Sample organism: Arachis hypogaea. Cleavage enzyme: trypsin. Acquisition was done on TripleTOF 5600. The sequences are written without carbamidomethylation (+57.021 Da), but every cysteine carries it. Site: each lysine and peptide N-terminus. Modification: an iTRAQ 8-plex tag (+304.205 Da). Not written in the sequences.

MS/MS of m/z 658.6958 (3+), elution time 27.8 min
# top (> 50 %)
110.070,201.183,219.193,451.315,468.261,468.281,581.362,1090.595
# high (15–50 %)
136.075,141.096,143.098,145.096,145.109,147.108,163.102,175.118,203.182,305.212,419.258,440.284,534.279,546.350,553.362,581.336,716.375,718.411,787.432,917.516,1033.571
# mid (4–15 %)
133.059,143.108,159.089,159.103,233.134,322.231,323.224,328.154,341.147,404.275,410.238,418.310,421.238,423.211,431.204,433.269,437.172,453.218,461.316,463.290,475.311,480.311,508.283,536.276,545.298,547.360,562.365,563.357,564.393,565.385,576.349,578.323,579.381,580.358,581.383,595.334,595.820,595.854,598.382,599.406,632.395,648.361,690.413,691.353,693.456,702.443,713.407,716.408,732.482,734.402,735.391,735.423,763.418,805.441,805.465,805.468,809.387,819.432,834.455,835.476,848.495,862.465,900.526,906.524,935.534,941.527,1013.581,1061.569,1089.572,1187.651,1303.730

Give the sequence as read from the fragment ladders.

The 3+ precursor ion, m/z 658.6958, has neutral mass 1973.066 Da.

Series: y; read from: C-terminus; start: water plus a proton (19.018):
y1 451.315: +432.297 = K(+304.21)
y2 598.382: +147.067 = F
y3 713.407: +115.025 = D
y5 941.527: +228.120 = possibly D + L/I, or E + V
From the last y ion up to MH+: 1032.55 = a stretch of undetermined residues

We read the b series from the N-terminus, starting from a proton (1.007):
b1 468.281: +467.274 = Y with the terminal +304.21
b2 581.362: +113.081 = L/I
b3 718.411: +137.049 = H
b4 805.441: +87.030 = S
b6 1033.571: +228.130 = possibly D + L/I, or E + V

These steps get as far as YLHS<228.130><228.120>DFK, leaving the gaps open. Each L may be isoleucine.

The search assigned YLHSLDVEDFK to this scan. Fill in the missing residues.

228.130 = LD (calculated 228.111)
228.120 = VE (calculated 228.111)
The whole peptide comes to 1973.072 Da, against 1973.066 measured.

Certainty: 0.99
Peak labels: y1+ (451.32), y2+ (598.38), y3+ (713.41), y5+ (941.53), b1+ (468.28), b2+ (581.36), b3+ (718.41), b4+ (805.44), b6+ (1033.57), b2-H2O+ (563.36), b4-H2O+ (787.43), b5-H2O+ (900.53), b6-H2O++ (508.28), a1+ (440.28), a2+ (553.36), a3+ (690.41), immonium H (110.07), immonium Y (136.08), tag ion (305.21)